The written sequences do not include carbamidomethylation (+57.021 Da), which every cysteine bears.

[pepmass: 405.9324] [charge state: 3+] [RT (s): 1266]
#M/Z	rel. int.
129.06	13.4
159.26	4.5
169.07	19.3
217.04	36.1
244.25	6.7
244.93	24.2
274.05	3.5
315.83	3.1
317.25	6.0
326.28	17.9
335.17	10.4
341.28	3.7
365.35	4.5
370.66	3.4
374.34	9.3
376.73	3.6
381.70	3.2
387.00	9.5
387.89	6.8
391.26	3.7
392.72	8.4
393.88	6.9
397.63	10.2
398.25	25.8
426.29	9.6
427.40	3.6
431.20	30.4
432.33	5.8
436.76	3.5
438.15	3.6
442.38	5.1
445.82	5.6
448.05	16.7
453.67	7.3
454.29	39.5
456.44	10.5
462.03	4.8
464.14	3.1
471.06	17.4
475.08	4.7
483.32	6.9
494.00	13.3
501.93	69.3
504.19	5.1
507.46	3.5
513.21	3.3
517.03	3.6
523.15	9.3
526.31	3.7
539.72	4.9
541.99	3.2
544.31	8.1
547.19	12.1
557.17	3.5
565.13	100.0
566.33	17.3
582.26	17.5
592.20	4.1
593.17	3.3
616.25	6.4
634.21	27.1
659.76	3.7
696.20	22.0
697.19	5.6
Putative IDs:
1. RLAIKSVLSTK, probability 98%
Elemental formula: C54H102N16O15
Precursor error: +3.5 ppm
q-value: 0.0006
Protein match: Large ribosomal subunit protein uL4 (rplD, A0A2T5IP90)
Protein positions: 107-117
Precursor neutral mass: 1214.775 Da
Order taken from the database: R1-A3, L8-K11
Peak labels:
  454.29 b4
  431.20 y4-NH3
  634.21 y6
  326.28 b6-H2O++
  582.26 b5
  448.05 y4
  129.06 a1 or y1-H2O
  547.19 y5
  335.17 y3 or b6++
  432.33 y4-NH3 isotope
  438.15 y8++
  274.05 y5++
  381.70 y7++

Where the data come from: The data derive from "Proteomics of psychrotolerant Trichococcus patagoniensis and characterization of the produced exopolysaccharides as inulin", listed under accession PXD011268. The origin of the sample is Trichococcus patagoniensis. Proteins were subjected to digestion with trypsin. Instrument: LTQ Orbitrap; fragmentation: CID. MS2 resolution: low (0.5 m/z tolerance).